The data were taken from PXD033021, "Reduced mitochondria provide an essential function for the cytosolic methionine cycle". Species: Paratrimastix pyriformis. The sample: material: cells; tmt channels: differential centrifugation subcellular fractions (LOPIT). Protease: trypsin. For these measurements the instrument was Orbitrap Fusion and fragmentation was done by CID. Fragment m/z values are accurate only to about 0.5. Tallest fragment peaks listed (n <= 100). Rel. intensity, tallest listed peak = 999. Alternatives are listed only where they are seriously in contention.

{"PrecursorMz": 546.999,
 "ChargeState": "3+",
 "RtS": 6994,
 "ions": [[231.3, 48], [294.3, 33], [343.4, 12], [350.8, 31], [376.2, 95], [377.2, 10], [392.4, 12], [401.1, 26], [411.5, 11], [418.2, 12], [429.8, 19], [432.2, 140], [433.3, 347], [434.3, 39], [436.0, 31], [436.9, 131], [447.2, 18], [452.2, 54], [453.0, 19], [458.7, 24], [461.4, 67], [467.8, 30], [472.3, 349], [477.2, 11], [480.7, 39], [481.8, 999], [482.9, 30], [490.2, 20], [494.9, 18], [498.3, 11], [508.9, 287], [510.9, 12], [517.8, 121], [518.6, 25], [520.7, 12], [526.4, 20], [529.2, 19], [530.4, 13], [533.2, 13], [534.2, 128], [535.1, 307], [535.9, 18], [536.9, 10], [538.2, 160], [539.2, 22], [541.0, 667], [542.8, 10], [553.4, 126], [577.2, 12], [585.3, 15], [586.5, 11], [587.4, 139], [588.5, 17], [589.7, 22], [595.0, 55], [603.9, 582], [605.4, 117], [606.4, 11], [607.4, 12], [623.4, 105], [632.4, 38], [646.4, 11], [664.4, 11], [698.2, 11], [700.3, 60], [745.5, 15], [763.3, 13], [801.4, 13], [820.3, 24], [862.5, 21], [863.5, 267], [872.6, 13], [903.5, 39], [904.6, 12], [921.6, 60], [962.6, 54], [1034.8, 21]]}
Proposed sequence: [+229.1629]-IFSSVGTLATGK[+229.1629] - 99%
PTMs: a TMT 6/10/11-plex tag on the N-terminus and a TMT 6/10/11-plex tag on K12
Molecular formula: C69[13C]8H129N15[15N]2O21
Calculated monoisotopic mass: 1637.9758 Da
Intensity explained: 54%
From protein: Uncharacterized protein (PAPYR_5406, A0ABQ8UI14)
Position in protein: 275-286
Species: Paratrimastix pyriformis
Residues the ladder does not order: I1-T7
Fragment annotation: y1 = 376.2, y1+i = 377.2, y2 = 433.3, y2+i = 434.3, b7-H2O^2 = 452.2, b7^2 = 461.4, b2-H2O = 472.3, b8-H2O^2 = 508.9, b8^2 = 517.8, y3 = 534.2, p-H2O^3 = 541.0, b9^2 = 553.4, y4-H2O = 587.4, y4-H2O+i = 588.5, b10-H2O^2 = 595.0, b10^2 = 603.9, y4 = 605.4, y4+i = 606.4, b11-H2O^2 = 623.4, b11^2 = 632.4, b7-H2O = 903.5, b7-H2O+i = 904.6, b7 = 921.6